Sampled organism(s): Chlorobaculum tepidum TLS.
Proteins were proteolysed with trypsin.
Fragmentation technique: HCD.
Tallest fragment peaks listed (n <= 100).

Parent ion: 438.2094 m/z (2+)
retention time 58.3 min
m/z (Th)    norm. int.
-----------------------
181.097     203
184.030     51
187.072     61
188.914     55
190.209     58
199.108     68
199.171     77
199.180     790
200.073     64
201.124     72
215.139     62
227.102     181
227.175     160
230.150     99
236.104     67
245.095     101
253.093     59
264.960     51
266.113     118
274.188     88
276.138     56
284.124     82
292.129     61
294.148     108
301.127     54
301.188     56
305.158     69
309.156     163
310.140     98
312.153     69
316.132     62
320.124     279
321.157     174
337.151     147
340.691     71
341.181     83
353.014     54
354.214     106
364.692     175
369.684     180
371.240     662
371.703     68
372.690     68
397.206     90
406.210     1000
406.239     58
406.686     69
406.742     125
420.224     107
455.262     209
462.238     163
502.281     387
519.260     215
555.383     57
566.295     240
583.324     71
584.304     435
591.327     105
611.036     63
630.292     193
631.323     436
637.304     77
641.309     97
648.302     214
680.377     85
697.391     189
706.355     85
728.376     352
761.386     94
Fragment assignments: {"274.188": "y2", "371.240": "y3", "502.281": "y4", "631.323": "y5", "728.376": "y6", "364.692": "y6 2+", "245.095": "b2", "354.214": "y3-NH3", "181.097": "b2-CH4SO", "310.140": "b3-CH4SO", "637.304": "b6-CH4SO", "406.210": "prec-CH4SO 2+"}
Call: M[Oxidation]PEMPVR (confident)
Chemical formula: C36H62N10O11S2; Bond coverage: 5 of 6; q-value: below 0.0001; Protein match: NADH-quinone oxidoreductase subunit A (nuoA, Q8KEC3); Protein positions: 130-136; Species: Chlorobaculum tepidum
Probable second peptide in the scan: ILEGPAM[Oxidation]K (2+, m/z 437.74): b2 227.175, y2 294.148, y4 462.238, y5 519.260, y6 648.302, y7 761.386